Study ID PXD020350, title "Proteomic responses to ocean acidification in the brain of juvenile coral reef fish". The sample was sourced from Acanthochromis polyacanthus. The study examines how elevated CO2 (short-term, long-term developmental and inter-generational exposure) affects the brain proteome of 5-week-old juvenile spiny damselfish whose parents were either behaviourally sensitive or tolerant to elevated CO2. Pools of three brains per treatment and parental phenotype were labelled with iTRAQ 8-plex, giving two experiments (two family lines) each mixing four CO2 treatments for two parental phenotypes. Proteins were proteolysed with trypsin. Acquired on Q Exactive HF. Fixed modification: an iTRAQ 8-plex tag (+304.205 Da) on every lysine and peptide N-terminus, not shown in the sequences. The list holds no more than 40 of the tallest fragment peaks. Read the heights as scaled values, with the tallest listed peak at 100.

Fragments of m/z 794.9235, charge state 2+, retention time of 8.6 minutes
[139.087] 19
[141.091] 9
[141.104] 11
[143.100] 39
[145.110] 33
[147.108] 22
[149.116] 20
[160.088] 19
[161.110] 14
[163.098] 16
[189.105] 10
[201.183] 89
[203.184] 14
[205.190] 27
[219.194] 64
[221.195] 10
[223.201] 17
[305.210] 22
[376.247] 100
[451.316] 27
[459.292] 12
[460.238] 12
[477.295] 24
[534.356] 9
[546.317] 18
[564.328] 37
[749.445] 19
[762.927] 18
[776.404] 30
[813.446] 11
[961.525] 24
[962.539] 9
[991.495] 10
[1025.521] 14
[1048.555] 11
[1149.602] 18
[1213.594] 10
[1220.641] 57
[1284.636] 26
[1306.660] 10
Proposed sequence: ATSPDSQM[+15.9949]K
Reliability: 0.99
Other contenders: none
PTMs: oxidation on M8
Formula: C52[13C]14H113N17[15N]2O23S
Theoretical neutral mass: 1587.8388 Da
Error: -4.0 ppm
Backbone bonds with an ion: 6 of 8
Fragment matches:
whole tag	305.210
b1	376.247
y1	451.316
b2	477.295
y2-CH4SO	534.356
b3-H2O	546.317
b3	564.328
y4-CH4SO	749.445
precursor-CH4SO^2+	762.927
b5	776.404
y4	813.446
y6-CH4SO	961.525
b7	991.495
y6	1025.521
y7-CH4SO	1048.555
y8-CH4SO	1149.602
y8	1213.594